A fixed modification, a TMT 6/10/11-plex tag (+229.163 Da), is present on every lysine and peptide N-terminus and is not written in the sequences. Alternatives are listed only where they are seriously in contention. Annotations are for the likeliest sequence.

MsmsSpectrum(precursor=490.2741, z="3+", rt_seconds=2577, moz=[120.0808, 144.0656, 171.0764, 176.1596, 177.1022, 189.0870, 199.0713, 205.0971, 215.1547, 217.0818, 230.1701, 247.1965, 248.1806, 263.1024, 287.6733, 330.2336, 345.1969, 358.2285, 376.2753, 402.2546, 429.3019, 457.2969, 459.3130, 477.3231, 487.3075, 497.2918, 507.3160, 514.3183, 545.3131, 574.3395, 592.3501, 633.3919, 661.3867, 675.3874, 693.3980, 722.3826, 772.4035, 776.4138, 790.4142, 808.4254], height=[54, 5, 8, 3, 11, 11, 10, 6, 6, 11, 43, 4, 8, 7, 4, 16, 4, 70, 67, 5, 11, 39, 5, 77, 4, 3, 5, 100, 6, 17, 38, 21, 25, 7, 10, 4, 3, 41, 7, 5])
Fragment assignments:
y1 +K	376.2753
y2 +T	477.3231
y3 +D	592.3501
y4 +T	693.3980
y5 +D	808.4254
b1 +Q	358.2285
b2 +V	457.2969
b3 +G	514.3183
b4 +F	661.3867
b5 +D	776.4138
y2-18	459.3130
y3-18	574.3395
y3-18^2	287.6733
y4-18	675.3874
y5-18	790.4142
b3-17	497.2918
a1	330.2336
a2	429.3019
a4	633.3919
int. GF-28	177.1022
int. DT-28	189.0870
int. DT-18	199.0713
int. GF	205.0971
int. DT	217.0818
int. FD	263.1024
F immonium	120.0808
whole tag	230.1701
Putative peptide: QVGFDTDTK [0.99]
Modified residues: only the fixed ones | Molecular formula: C59[13C]8H107N13[15N]2O21 | Monoisotopic mass: 1467.7975 Da | Matched intensity: 92% | Backbone bonds with an ion: 8 of 8 | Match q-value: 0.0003 | Organism: Drosophila melanogaster | Neutral mass: 1467.800 Da

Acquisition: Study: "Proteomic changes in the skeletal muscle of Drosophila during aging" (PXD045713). Sample: Drosophila melanogaster. Sample conditions: run type: fraction series; strain: w1118; material: thorax (skeletal muscle), male; mixed conditions: age 1 week and 8 weeks; fraction: 13. The sample was digested using trypsin. The measurements used Orbitrap Fusion as the mass spectrometer and HCD for fragmentation.